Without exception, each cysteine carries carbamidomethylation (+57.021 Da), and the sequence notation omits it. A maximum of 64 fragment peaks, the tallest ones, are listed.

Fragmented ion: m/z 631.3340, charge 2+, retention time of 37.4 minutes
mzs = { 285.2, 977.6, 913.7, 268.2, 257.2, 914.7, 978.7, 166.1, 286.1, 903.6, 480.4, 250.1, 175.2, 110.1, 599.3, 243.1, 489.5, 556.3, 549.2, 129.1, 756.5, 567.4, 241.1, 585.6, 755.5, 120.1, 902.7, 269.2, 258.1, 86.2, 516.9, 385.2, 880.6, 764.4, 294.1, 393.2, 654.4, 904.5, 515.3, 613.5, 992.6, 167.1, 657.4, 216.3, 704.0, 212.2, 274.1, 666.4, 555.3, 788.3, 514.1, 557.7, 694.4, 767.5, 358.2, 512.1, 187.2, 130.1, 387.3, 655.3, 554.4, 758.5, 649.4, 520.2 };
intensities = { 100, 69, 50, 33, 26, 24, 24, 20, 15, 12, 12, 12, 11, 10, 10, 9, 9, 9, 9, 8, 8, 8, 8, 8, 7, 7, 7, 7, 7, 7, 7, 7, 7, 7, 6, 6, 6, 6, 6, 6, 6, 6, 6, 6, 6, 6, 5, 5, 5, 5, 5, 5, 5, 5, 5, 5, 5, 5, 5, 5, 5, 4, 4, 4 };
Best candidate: FHPSVTLSVM[+15.9949]K
Match probability: 0.99
Modified residues: oxidation on M10 | Molecular formula: C57H92N14O16S | Monoisotopic mass: 1260.6536 Da | Precursor error: -0.2 ppm | Organism: Toxoplasma gondii | Measured neutral mass: 1260.653 Da | Order taken from the database: F1-H2, S4-V5, T6-L7, M10-K11
Assignments: imm. L/I = 86.2; imm. H = 110.1; y1-H2O = 129.1; a2 = 257.2; b2 = 285.2; y2 = 294.1; y3 = 393.2; y4 = 480.4; y9^2 = 489.5; y6 = 694.4; b7-H2O = 764.4; y8 = 880.6; y9 = 977.6; y9 13C = 978.7

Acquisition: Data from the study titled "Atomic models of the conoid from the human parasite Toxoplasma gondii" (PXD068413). The biological material was derived from Toxoplasma gondii. Enzyme used for proteolysis: trypsin. The peptides were measured on Orbitrap Eclipse. Fragment masses are of low resolution, good to about 0.5 m/z.